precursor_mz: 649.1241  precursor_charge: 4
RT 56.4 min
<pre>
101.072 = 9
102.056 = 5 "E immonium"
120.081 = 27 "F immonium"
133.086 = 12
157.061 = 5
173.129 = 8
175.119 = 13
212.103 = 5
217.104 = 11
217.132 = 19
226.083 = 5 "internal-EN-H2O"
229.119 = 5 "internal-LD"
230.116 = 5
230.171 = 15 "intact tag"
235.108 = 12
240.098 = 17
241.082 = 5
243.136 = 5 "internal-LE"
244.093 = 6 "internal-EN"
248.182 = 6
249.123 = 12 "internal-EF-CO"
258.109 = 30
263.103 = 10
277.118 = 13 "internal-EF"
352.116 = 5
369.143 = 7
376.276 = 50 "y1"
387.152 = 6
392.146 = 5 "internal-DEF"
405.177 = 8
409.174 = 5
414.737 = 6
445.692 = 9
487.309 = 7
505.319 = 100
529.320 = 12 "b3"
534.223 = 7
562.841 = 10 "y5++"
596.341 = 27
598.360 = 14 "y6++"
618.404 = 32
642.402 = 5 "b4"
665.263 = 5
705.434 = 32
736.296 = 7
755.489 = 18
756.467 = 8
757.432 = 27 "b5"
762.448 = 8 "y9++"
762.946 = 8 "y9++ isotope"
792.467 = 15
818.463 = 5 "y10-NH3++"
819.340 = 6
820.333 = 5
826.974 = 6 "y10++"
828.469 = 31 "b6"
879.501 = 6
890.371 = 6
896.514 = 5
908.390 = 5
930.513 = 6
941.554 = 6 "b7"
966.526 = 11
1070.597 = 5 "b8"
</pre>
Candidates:
- (tmt)-DAILDALENLTADEFK(tmt)K(tmt) [confident, 99%]
Modifications: a TMT 6/10/11-plex tag on the N-terminus, a TMT 6/10/11-plex tag on K16 and a TMT 6/10/11-plex tag on K17 | Theoretical neutral mass: 2592.4619 Da | Mass error: +2.1 ppm | Bonds covered: 9 of 16 | Protein's organism: Rattus norvegicus | Residues whose order the peaks leave open: D1-I3, N9-T11, D13-K16

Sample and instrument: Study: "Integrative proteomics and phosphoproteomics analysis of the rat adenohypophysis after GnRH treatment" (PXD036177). Species sampled: Rattus norvegicus. The study asks how gonadotropin-releasing hormone (GnRH) stimulation changes protein abundance and protein phosphorylation in the rat adenohypophysis, in relation to FSH synthesis and secretion. Male rats received a GnRH analog (gonadorelin) or served as negative controls, three pooled replicates per group. Samples were TMT-labelled, combined, fractionated by high-pH HPLC and analysed for the proteome and an IMAC-enriched phosphoproteome. Digestion protease: trypsin. How were the spectra acquired? On Q Exactive HF, using HCD.